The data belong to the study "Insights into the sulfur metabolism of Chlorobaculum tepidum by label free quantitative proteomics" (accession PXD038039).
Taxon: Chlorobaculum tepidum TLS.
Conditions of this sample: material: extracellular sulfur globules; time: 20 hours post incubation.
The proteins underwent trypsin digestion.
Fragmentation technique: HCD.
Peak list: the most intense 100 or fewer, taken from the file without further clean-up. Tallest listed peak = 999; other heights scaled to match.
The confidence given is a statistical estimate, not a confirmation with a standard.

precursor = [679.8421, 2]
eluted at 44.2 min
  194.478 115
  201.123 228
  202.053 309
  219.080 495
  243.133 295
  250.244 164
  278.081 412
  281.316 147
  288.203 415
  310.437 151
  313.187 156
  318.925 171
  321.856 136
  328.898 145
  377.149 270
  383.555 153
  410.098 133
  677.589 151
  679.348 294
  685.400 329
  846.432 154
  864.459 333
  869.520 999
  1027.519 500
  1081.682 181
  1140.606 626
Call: AM[Oxidation]IYTNVFDLR - probable
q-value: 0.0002; Protein match: Iron compound ABC transporter, ATP-binding protein (CT0943, Q8KDV1); Residues the ladder does not order: A1-M2, T5-D9, L10-R11
Fragment annotation: 219.080 b2 | 288.203 y2 | 864.459 y7 | 1027.519 y8 | 1140.606 y9